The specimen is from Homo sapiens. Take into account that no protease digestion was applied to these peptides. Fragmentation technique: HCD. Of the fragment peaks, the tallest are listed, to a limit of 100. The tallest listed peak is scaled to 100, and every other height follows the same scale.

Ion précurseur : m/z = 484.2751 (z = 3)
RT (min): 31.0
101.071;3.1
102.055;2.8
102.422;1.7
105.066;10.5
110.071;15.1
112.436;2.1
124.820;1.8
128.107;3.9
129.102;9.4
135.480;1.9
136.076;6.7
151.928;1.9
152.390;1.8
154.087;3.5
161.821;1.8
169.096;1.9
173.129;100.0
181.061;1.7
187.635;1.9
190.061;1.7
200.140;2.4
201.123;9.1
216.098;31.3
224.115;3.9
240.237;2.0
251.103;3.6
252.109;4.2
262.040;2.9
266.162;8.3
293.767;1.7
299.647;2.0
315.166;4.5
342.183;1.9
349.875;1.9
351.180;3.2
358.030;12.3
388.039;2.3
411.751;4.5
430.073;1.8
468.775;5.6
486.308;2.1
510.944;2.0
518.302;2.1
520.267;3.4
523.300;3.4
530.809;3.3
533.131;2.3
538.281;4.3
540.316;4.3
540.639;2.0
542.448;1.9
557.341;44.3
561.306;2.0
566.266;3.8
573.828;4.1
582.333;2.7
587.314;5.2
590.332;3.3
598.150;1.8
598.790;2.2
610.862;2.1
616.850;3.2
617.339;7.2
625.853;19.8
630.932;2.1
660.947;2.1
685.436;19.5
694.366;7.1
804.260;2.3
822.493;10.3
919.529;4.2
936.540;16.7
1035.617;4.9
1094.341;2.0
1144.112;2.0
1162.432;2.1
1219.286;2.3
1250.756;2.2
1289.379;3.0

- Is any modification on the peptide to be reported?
  None.

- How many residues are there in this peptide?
  It has 13 residues.

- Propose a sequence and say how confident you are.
  * SISQVNHKPLRTA | 99%

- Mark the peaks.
  101.071 -> immonium Q, 110.071 -> immonium H, 173.129 -> a2, 201.123 -> b2, 216.098 -> internal SQ, 224.115 -> internal NH-CO, 252.109 -> internal NH, 266.162 -> internal HK, 315.166 -> internal SQV, 351.180 -> internal VNH, 411.751 -> y7++, 468.775 -> y8++, 518.302 -> y9++, 540.316 -> y5-NH3, 557.341 -> y5, 573.828 -> y10-NH3++, 582.333 -> y10++, 616.850 -> y11-H2O++, 617.339 -> y11-NH3++, 625.853 -> y11++, 685.436 -> y6, 822.493 -> y7, 936.540 -> y8, 1035.617 -> y9

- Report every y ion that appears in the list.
  y5, y6, y7, y8, y9, y10 and y11.

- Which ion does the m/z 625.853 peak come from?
  The peak at m/z 625.853 is assigned to y11++, which represents the last 11 residues (SQVNHKPLRTA), charge 2+.

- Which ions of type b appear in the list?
  b2.